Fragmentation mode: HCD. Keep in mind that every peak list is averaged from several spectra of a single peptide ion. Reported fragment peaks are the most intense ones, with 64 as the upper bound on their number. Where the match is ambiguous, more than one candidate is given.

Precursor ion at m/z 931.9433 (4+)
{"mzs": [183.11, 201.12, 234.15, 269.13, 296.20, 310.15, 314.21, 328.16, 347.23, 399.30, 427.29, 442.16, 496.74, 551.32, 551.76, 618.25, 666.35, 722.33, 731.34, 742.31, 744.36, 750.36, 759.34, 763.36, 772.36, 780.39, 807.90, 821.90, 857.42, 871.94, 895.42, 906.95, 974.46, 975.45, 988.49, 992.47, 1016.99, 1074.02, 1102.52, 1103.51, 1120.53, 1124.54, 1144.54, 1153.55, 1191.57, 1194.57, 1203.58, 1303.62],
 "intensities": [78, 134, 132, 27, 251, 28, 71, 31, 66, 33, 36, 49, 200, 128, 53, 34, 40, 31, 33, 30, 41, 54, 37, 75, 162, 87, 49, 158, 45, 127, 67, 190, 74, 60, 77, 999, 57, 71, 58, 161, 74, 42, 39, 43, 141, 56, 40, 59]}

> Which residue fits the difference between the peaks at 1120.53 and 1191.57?
A difference of 71.04 is observed; it matches alanine (A), residue mass 71.04.

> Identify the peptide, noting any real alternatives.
{"VTLLGDYAHTHGYDVVAYGNTGTQAQPDNDGFLSK": "confident, 99%"}

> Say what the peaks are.
183.11	b2-H2O+
201.12	b2+
234.15	y2+
296.20	b3-H2O+
310.15	internal AHT
314.21	b3+
328.16	internal QAQ
347.23	y3+
399.30	a4+
427.29	b4+
442.16	internal PDND
496.74	y9++
551.32	y5+
551.76	y10-H2O++
666.35	y6+
763.36	y7-NH3+
772.36	b14++
780.39	y7+
821.90	b15++
895.42	y8+
906.95	b17++
974.46	y9-H2O+
975.45	y9-NH3+
988.49	b18++
992.47	y9+
1016.99	b19++
1074.02	b20++
1102.52	y10-H2O+
1103.51	y10-NH3+
1120.53	y10+
1124.54	b21++
1144.54	b22-NH3++
1191.57	y11+
1194.57	b23-H2O++
1203.58	b23++

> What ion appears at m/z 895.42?
The ion y8+ gives the peak at m/z 895.42; it corresponds to the last 8 residues (DNDGFLSK), charge 1+.

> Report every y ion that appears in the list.
y2, y3, y5, y6, y7, y8, y9, y10 and y11.